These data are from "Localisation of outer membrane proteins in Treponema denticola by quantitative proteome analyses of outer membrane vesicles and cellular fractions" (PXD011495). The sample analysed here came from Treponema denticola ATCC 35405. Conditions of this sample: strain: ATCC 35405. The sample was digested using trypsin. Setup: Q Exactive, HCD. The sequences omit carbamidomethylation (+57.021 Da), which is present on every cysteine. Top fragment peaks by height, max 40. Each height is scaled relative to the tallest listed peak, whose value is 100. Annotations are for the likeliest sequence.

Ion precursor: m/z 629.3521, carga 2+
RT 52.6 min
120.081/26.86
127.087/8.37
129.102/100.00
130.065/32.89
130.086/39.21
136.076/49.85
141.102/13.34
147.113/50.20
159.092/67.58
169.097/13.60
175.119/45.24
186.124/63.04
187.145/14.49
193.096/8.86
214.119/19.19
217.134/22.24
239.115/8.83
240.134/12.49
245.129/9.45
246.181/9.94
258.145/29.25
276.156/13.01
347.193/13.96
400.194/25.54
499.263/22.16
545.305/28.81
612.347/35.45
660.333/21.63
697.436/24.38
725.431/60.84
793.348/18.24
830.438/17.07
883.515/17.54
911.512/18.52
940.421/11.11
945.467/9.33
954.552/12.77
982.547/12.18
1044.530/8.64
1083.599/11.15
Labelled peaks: y1 +K (147.113), y2 +E (276.156), y3 +A (347.193), b3 +RQD (400.194), b4 +V (499.263), b5 +I (612.347), b6 +L (725.431), b7 +W (911.512), b8 +A (982.547), y1-H2O (129.102), y1-NH3 (130.086), y2-H2O (258.145), a6 (697.436), a7 (883.515), a8 (954.552), Imm-W (159.092)
Peptide matches:
1. RQDVILWAEK: 0.99
Elemental formula: C57H92N16O16; Monoisotopic mass: 1256.6877 Da; Error: +1.5 ppm; Cleavages seen: 7 of 9; Protein match: TPR domain protein (TDE_1264, Q73N91); Protein positions: 310-319; Organism: Treponema denticola; Precursor neutral mass: 1256.690 Da